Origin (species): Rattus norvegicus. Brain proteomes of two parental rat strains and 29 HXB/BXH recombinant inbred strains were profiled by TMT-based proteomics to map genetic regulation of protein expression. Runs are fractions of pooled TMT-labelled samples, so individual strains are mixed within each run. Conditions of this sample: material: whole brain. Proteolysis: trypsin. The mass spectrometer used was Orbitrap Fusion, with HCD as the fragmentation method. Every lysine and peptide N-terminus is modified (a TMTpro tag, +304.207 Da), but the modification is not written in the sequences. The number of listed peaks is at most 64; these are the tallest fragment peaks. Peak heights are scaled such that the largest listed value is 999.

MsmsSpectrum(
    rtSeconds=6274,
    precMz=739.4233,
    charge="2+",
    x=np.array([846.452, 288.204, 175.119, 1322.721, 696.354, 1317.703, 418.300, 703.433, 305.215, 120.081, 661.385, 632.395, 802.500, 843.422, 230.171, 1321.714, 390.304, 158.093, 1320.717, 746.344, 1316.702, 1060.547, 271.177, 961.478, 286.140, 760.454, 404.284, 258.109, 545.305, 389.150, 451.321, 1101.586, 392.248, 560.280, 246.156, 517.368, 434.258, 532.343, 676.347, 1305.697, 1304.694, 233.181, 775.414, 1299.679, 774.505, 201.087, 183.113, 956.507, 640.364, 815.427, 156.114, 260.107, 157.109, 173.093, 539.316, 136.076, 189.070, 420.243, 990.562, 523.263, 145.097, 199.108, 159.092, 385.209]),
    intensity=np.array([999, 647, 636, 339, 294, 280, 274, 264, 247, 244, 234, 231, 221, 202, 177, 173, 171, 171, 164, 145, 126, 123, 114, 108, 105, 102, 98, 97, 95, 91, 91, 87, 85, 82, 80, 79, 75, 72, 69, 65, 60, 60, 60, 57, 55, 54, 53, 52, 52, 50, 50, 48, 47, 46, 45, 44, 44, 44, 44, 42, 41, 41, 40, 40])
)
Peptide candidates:
* LVDAVMGAEIR (prob. 99%)
PTMs: only the fixed ones
Mass error: +1.7 ppm
Bonds covered: 9 of 10
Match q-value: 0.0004
Source protein: Protein deacetylase HDAC6 (Hdac6, A0A8I6GM68)
Fragment annotation: 175.12 = y1, 288.20 = y2, 545.31 = y5, 676.35 = y6, 775.41 = y7, 846.45 = y8, 961.48 = y9, 1060.55 = y10, 418.30 = b1, 517.37 = b2, 632.40 = b3, 703.43 = b4, 802.50 = b5, 990.56 = b7, 157.11 = y1-H2O, 158.09 = y1-NH3, 271.18 = y2-NH3, 390.30 = a1, 774.51 = a5, 173.09 = int. AE-CO, 189.07 = int. MG, 201.09 = int. AE, 258.11 = int. GAE, 260.11 = int. MGA, 286.14 = int. VDA, 385.21 = int. VDAV, 389.15 = int. MGAE, 305.22 = whole tag